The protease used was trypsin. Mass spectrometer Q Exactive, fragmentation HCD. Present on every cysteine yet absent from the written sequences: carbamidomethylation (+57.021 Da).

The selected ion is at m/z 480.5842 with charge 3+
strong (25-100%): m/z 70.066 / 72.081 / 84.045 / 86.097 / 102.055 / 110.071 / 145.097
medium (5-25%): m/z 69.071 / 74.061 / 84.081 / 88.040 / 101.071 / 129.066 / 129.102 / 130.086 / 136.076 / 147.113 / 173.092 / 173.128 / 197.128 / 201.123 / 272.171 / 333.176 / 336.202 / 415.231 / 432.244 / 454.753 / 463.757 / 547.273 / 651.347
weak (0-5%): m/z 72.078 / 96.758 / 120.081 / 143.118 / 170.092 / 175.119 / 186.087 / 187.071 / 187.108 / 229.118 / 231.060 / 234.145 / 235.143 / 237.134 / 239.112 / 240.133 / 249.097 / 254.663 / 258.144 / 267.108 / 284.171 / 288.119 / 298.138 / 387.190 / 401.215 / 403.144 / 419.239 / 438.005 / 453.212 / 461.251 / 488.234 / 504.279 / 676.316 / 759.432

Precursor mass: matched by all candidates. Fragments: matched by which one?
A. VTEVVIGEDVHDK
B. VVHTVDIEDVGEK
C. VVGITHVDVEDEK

Selected: B, VVHTVDIEDVGEK. Series b and y, matched ions: 3 for A, 8 for B and 2 for C.

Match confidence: secure
Identified fragments:
72.081 immonium V
74.061 y(1)++
84.045 immonium E-H2O
84.081 immonium K-NH3
86.097 immonium L/I
88.040 immonium D
102.055 immonium E
110.071 immonium H
129.102 y(1)-H2O
130.086 y(1)-NH3
147.113 y(1)
258.144 y(2)-H2O
333.176 y(3)
336.202 b(3)
419.239 b(4)-H2O
432.244 y(4)
453.212 internal-HTVD
547.273 y(5)
651.347 b(6)
676.316 y(6)